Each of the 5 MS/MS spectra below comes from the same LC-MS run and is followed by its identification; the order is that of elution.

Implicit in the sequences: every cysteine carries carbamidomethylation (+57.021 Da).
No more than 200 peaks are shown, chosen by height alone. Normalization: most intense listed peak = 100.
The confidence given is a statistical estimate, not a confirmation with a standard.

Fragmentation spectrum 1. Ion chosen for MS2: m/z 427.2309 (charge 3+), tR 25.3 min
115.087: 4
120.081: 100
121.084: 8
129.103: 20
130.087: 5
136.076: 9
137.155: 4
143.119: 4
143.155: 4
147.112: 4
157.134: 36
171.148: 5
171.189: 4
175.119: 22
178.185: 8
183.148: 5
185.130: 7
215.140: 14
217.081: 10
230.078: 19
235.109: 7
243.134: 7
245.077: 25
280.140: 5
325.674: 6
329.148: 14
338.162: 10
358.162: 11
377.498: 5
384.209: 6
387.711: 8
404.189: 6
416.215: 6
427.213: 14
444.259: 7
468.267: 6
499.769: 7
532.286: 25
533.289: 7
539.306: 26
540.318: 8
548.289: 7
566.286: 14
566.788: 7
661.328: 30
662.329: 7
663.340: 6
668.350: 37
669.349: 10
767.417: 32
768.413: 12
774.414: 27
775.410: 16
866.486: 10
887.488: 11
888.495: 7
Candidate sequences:
1. ALNDVVEAGHVR [99%]
Calculated monoisotopic mass: 1278.6680 Da
Mass error: +2.2 ppm
Fragment assignments:
- a2, 157.13
- y1, 175.12
- b2, 185.13
- y6-18^2, 325.67
- internal-NDV, 329.15
- y7^2, 384.21
- y4, 468.27
- y5, 539.31
- y6, 668.35
- y6 iso1, 669.35
- y7, 767.42
- y7 iso1, 768.41
- y8, 866.49

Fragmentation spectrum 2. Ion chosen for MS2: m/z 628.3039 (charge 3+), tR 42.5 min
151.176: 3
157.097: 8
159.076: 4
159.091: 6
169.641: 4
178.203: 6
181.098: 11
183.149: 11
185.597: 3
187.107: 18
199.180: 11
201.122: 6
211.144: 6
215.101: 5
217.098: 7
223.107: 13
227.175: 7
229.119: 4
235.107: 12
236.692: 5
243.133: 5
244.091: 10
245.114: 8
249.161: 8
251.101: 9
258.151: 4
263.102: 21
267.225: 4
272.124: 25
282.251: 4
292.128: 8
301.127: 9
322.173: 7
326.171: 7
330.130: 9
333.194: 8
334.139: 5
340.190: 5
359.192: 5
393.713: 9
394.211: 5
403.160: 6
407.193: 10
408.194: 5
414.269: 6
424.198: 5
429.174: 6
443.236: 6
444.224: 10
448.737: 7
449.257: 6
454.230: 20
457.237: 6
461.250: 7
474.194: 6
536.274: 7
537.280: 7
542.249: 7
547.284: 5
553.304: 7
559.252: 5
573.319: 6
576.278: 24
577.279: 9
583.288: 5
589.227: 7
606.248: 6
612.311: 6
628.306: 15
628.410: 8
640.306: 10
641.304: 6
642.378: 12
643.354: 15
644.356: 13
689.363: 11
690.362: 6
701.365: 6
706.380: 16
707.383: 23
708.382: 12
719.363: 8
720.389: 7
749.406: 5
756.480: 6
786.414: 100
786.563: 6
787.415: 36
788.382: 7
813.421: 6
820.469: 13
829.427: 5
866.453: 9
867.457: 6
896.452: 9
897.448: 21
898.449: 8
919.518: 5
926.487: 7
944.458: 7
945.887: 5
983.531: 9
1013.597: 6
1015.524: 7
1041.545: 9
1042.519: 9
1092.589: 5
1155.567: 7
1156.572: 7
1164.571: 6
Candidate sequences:
1. FDASANLSYQPIDQWK [99%]
Calculated monoisotopic mass: 1881.8897 Da
Mass error: +0.1 ppm
Fragment assignments:
- immonium W, 159.09
- a2, 235.11
- b2, 263.10
- internal-PID, 326.17
- y2, 333.19
- b3, 334.14
- y6^2, 393.71
- y6^2 iso1, 394.21
- b4-18, 403.16
- y3-17, 444.22
- y7-18^2, 448.74
- internal-QPID, 454.23
- y3, 461.25
- b5-18, 474.19
- y4-17, 559.25
- y4, 576.28
- y4 iso1, 577.28
- b6-17, 589.23
- b6, 606.25
- p^3, 628.31
- internal-PIDQW, 640.31
- internal-PIDQW iso1, 641.30
- y5, 689.36
- y5 iso1, 690.36
- y6, 786.41
- y6 iso1, 787.42
- y7-18, 896.45
- y7-17, 897.45
- y7-17 iso1, 898.45
- y9, 1164.57

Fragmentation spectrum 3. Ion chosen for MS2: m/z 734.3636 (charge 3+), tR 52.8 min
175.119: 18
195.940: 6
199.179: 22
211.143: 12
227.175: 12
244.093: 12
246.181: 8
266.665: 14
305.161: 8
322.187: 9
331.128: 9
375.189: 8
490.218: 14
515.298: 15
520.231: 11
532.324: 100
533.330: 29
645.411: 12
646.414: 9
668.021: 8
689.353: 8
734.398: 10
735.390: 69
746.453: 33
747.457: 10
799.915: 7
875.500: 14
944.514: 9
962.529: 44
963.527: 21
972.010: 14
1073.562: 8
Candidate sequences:
1. ILENYSENFESETIPLFR [90%]
Calculated monoisotopic mass: 2200.0688 Da
Mass error: +0.1 ppm
Fragment assignments:
- y1, 175.12
- a2, 199.18
- internal-IP, 211.14
- b2, 227.18
- internal-EN, 244.09
- y4^2, 266.67
- y2-17, 305.16
- y2, 322.19
- y4-17, 515.30
- y4, 532.32
- y4 iso1, 533.33
- y5, 645.41
- y5 iso1, 646.41
- y6, 746.45
- y6 iso1, 747.46
- y7, 875.50
- y8-18, 944.51
- y8, 962.53
- y8 iso1, 963.53
- y9-18, 1073.56

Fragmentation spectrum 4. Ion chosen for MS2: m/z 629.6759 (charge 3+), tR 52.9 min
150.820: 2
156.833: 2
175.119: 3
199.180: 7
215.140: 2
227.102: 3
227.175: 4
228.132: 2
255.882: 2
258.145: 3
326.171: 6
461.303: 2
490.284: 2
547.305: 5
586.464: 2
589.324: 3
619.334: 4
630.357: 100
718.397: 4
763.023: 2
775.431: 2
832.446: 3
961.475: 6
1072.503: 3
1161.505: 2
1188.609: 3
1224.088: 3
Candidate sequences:
1. LIFPEVVQENVETLEK [90%]
Calculated monoisotopic mass: 1886.0037 Da
Mass error: +1.2 ppm
Fragment assignments:
- a2, 199.18
- internal-TL, 215.14
- internal-PE, 227.10
- b2, 227.18
- internal-VQ, 228.13
- y2-18, 258.15
- internal-PEV, 326.17
- y4, 490.28
- y5, 619.33
- y6, 718.40
- y7, 832.45
- y8, 961.48
- y9-17, 1072.50
- y10, 1188.61

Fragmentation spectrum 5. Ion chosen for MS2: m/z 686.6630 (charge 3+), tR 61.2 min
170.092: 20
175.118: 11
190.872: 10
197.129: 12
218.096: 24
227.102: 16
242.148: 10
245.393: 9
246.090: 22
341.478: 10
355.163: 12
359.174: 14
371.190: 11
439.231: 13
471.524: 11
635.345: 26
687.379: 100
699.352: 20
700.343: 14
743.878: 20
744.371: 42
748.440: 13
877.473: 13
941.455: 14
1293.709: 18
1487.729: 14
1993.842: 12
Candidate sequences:
1. IQELEDELM[Oxidation]EILM[Oxidation]TYR [90%]
Calculated monoisotopic mass: 2056.9697 Da
Mass error: -1.2 ppm
Fragment assignments:
- y1, 175.12
- b2, 242.15
- b3, 371.19
- y3, 439.23
- y5-64, 635.35
- y5, 699.35
- y7-64, 877.47
- y7, 941.46

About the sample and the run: The sample originates from Saccharomyces cerevisiae. The study asks when and how the nonsense-mediated mRNA decay factors Upf1, Upf2 and Upf3 associate with ribosomes in yeast. FLAG-tagged wild-type and mutant Upf proteins were immunopurified with their bound ribosomes, and the input and immunopurified ribosome fractions were analysed by mass spectrometry. Biological triplicates of each strain were measured in technical triplicate. RNase I-digested lysates; anti-FLAG immunopurification of ribosomes; sucrose cushion pelleting; short SDS-PAGE, in-gel trypsin digestion; nanoLC C18 reversed-phase, 60 min gradient; data-dependent HCD MS/MS on Orbitrap Fusion Lumos or Q Exactive. The sample: method: Orbitrap Fusion Lumos, C-terminal FLAG tag dataset. The sample was digested using trypsin.